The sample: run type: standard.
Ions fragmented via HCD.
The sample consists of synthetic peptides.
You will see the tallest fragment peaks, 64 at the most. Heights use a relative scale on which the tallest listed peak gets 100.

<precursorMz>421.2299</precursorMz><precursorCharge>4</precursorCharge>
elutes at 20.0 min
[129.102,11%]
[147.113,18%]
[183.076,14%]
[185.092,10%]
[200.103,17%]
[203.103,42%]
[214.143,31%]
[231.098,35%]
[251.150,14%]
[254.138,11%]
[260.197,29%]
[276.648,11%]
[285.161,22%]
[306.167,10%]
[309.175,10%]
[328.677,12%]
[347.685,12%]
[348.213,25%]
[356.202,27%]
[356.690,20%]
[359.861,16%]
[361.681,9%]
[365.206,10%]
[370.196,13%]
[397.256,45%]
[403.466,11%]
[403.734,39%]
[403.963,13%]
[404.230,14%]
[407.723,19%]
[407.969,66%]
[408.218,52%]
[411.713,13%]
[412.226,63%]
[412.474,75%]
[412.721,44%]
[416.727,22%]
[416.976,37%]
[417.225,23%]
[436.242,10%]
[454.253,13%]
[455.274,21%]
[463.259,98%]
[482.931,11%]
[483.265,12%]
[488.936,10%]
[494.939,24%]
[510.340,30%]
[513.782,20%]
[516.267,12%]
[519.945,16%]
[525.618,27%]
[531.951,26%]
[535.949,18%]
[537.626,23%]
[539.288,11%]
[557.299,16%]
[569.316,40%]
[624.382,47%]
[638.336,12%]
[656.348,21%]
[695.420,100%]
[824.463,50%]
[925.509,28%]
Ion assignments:
147.113  y1 +K
260.197  y2 +L
397.256  y3 +H
510.340  y4 +I
624.382  y5 +N
695.420  y6 +A
348.213  y6²⁺
824.463  y7 +E
925.509  y8 +T
463.259  y8²⁺
309.175  y8³⁺
513.782  y9²⁺ +T
557.299  y10²⁺ +S
494.939  y13³⁺ +RVN
537.626  y14³⁺ +Q
200.103  b2 +AQ
356.202  b3 +R
455.274  b4 +V
569.316  b5 +N
285.161  b5²⁺
656.348  b6 +S
328.677  b6²⁺
129.102  y1-H2O
403.734  y7-H2O²⁺
454.253  y8-H2O²⁺
183.076  b2-NH3
276.648  b5-NH3²⁺
638.336  b6-H2O
370.196  b7-H2O²⁺
416.727  precursor-H2O⁴⁺
416.976  precursor-NH3⁴⁺
185.092  TT-H2O internal
203.103  TT internal
231.098  TE internal
251.150  IH internal
417.225  precursor-NH3⁴⁺ M+1
Peptide: AQRVNSTTEANIHLK - 99%
Formula: C70H120N24O24 | Theoretical neutral mass: 1680.8907 Da | Explained intensity: 61% | Bond coverage: 14 of 14 | Stretches of unproven order: none